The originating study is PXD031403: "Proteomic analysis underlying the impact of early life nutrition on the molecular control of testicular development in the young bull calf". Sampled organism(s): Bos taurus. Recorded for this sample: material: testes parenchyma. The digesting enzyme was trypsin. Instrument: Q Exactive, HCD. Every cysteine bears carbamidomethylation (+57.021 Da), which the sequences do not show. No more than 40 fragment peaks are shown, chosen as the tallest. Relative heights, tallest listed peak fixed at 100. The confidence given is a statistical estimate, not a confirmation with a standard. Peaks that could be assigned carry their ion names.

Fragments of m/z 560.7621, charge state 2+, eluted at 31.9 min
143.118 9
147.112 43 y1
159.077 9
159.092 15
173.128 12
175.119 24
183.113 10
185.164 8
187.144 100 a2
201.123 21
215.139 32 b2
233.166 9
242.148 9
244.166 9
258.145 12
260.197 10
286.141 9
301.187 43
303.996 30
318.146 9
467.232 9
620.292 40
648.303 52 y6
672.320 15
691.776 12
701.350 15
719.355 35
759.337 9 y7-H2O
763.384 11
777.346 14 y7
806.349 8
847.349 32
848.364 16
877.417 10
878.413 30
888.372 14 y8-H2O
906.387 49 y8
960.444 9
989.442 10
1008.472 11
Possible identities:
1. TLEEPMSADK: 90%
Precursor error: -1.9 ppm; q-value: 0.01; Protein: SR-related CTD associated factor 11 (SCAF11, F1N2H2); Organism: Bos taurus; Order taken from the database: T1-L2, P5-D9